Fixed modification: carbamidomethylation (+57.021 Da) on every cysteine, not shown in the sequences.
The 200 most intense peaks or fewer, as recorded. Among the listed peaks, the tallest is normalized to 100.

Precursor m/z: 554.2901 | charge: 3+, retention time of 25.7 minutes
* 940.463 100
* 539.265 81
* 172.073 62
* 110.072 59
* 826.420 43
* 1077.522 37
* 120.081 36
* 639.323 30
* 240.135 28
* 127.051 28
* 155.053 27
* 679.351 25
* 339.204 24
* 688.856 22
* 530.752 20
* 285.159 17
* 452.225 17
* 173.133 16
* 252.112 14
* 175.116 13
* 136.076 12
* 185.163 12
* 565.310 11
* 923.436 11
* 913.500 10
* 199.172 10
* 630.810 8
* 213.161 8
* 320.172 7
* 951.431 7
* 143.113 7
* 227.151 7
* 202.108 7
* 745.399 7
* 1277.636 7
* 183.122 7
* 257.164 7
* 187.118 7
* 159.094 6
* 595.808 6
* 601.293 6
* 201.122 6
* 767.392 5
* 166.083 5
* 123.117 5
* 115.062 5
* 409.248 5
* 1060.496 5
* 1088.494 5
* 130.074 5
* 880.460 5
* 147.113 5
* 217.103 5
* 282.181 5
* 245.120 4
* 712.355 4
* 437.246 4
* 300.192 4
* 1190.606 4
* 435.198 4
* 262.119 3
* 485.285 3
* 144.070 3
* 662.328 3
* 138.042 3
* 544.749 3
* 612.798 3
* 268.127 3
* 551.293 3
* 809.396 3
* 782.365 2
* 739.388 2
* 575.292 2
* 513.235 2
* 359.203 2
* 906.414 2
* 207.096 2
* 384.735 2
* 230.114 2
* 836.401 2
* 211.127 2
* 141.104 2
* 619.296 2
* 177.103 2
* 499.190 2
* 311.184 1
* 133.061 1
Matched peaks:
| m/z | ion |
|---|---|
| 110.072 | immonium H |
| 120.081 | immonium F |
| 136.076 | immonium Y |
| 172.073 | b2 |
| 175.116 | y1 |
| 185.163 | internal LV-CO |
| 201.122 | internal SI |
| 213.161 | internal LV |
| 257.164 | a3 |
| 262.119 | internal NF |
| 268.127 | b3-NH3 |
| 282.181 | internal LVS-H2O |
| 285.159 | b3 |
| 300.192 | internal LVS |
| 320.172 | y2-H2O |
| 435.198 | y3-NH3 |
| 452.225 | y3 |
| 530.752 | y8-NH3²⁺ |
| 539.265 | y8²⁺ |
| 565.310 | y4 |
| 595.808 | y9²⁺ |
| 630.810 | y10-NH3²⁺ |
| 639.323 | y10²⁺ |
| 662.328 | y5-NH3 |
| 679.351 | y5 |
| 688.856 | y11²⁺ |
| 745.399 | y12²⁺ |
| 809.396 | y6-NH3 |
| 826.420 | y6 |
| 923.436 | y7-NH3 |
| 940.463 | y7 |
| 1060.496 | y8-NH3 |
| 1077.522 | y8 |
| 1190.606 | y9 |
| 1277.636 | y10 |
Best match: GNLVSIHNFNINYR 99%
Error: +0.2 ppm | Explained intensity: 68% | Bond coverage: 11 of 13 | Protein match: Bone marrow proteoglycan (PRG2, P13727) | Residues: 131-144 | Species: Homo sapiens

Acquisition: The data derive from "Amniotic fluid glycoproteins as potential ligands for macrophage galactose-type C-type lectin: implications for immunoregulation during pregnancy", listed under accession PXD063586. Sample from Homo sapiens. The sample: material: amniotic fluid. Digestion enzyme: trypsin. Acquisition instrument: Orbitrap Exploris 480.